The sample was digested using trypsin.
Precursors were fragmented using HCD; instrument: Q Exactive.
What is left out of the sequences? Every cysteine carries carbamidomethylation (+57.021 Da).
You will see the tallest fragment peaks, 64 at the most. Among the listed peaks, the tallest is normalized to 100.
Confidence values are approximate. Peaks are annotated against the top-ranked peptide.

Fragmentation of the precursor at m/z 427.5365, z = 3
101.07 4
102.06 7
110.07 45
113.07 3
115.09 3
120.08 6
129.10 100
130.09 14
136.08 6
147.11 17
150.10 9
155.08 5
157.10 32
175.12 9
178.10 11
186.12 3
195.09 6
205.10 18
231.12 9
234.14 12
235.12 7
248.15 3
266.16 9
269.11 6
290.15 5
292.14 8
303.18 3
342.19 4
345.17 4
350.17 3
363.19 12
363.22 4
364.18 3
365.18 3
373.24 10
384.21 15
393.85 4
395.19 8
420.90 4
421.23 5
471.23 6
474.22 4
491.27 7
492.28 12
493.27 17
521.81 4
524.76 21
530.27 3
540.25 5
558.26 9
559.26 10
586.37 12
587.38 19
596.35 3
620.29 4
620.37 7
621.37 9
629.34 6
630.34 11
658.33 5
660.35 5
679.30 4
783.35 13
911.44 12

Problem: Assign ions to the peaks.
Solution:
101.07,imm Q
102.06,imm E
110.07,imm H
129.10,y1-H2O
130.09,y1-NH3
136.08,imm Y
147.11,y1
205.10,a2
234.14,y2
345.17,y3-H2O
350.17,y8+++
363.19,y3
393.85,y9+++
474.22,y4-NH3
524.76,y8++
620.29,y5
783.35,y6
911.44,y7

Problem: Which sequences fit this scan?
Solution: TMHKYEQESK
P(correct): 99%